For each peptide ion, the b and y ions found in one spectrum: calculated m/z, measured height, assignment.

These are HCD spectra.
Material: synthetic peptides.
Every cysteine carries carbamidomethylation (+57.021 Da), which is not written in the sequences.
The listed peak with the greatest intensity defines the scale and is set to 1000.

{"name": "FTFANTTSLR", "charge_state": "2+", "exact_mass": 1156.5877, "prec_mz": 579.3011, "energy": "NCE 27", "ms2": [[175.119, 50, "y1"], [249.123, 490, "b2"], [288.203, 20, "y2"], [346.190, 10, "y6^2+"], [375.235, 80, "y3"], [396.192, 70, "b3"], [455.243, 230, "y8^2+"], [467.229, 60, "b4"], [476.283, 180, "y4"], [505.767, 60, "y9^2+"], [577.330, 220, "y5"], [581.272, 20, "b5"], [691.373, 630, "y6"], [762.410, 660, "y7"], [909.479, 1000, "y8"], [1010.527, 130, "y9"]]}

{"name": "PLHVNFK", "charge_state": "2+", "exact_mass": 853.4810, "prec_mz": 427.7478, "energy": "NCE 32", "ms2": [[147.113, 540, "y1"], [211.144, 200, "b2"], [281.161, 90, "b5^2+"], [294.181, 760, "y2"], [322.679, 990, "y5^2+"], [348.203, 230, "b3"], [379.221, 300, "y6^2+"], [408.224, 780, "y3"], [447.271, 70, "b4"], [507.293, 710, "y4"], [561.314, 120, "b5"], [644.352, 1000, "y5"], [708.383, 40, "b6"], [757.436, 360, "y6"]]}

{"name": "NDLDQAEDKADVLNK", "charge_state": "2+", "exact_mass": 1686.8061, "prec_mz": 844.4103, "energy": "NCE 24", "ms2": [[147.113, 120, "y1"], [230.077, 240, "b2"], [261.156, 490, "y2"], [343.161, 260, "b3"], [374.240, 320, "y3"], [458.188, 260, "b4"], [473.308, 430, "y4"], [586.247, 140, "b5"], [588.335, 110, "y5"], [608.260, 90, "b11^2+"], [615.820, 310, "y11^2+"], [657.284, 140, "b6"], [657.794, 90, "b12^2+"], [659.372, 170, "y6"], [673.333, 190, "y12^2+"], [729.875, 1000, "y13^2+"], [771.358, 90, "b14^2+"], [786.326, 130, "b7"], [787.389, 150, "y14^2+"], [787.467, 280, "y7"], [901.353, 230, "b8"], [902.494, 180, "y8"], [1029.448, 70, "b9"], [1031.537, 220, "y9"], [1100.485, 70, "b10"], [1102.574, 300, "y10"], [1215.512, 430, "b11"], [1230.632, 180, "y11"], [1314.581, 310, "b12"], [1345.659, 240, "y12"], [1427.665, 290, "b13"], [1541.708, 80, "b14"]]}

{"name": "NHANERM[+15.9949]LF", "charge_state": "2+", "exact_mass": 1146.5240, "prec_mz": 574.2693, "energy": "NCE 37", "ms2": [[166.086, 108, "y1"], [252.109, 1000, "b2"], [279.170, 27, "y2"], [323.146, 176, "b3"], [361.670, 68, "b6^2+"], [426.206, 14, "y3"], [435.188, 68, "b7^2+"], [491.730, 27, "b8^2+"], [517.248, 122, "y8^2+"], [566.232, 41, "b5"], [582.307, 41, "y4"], [711.349, 41, "y5"], [722.333, 14, "b6"], [825.392, 149, "y6"], [896.429, 338, "y7"]]}

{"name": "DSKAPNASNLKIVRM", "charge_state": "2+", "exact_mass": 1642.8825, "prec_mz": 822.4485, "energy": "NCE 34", "ms2": [[203.066, 30, "b2"], [306.159, 60, "y2"], [331.161, 130, "b3"], [402.198, 560, "b4"], [405.228, 70, "y3"], [480.787, 10, "y8^2+"], [516.305, 20, "y9^2+"], [518.312, 100, "y4"], [573.327, 40, "y10^2+"], [621.853, 360, "y11^2+"], [646.407, 80, "y5"], [657.372, 170, "y12^2+"], [721.419, 60, "y13^2+"], [747.923, 20, "b14^2+"], [759.491, 50, "y6"], [764.935, 60, "y14^2+"], [873.534, 70, "y7"], [960.566, 150, "y8"], [1031.603, 90, "y9"], [1145.646, 90, "y10"], [1242.699, 1000, "y11"], [1313.736, 170, "y12"]]}

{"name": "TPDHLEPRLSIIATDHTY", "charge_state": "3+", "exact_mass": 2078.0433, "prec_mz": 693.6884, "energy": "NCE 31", "ms2": [[199.108, 70, "b2"], [314.135, 70, "b3"], [347.164, 47, "b6^2+"], [395.690, 349, "b7^2+"], [451.194, 163, "b4"], [473.741, 23, "b8^2+"], [564.278, 256, "b5"], [645.346, 47, "y11^2+"], [693.320, 814, "b6"], [693.872, 1000, "y12^2+"], [758.394, 93, "y13^2+"], [790.373, 47, "b7"], [814.936, 47, "y14^2+"], [883.465, 70, "y15^2+"], [940.979, 47, "y16^2+"], [946.474, 47, "b8"], [1386.738, 47, "y12"]]}

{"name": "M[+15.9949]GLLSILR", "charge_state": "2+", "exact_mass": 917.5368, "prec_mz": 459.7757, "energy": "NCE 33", "ms2": [[175.119, 170, "y1"], [205.064, 290, "b2"], [288.203, 80, "y2"], [318.148, 360, "b3"], [401.287, 110, "y3"], [488.319, 660, "y4"], [601.403, 1000, "y5"], [714.487, 210, "y6"], [771.509, 280, "y7"]]}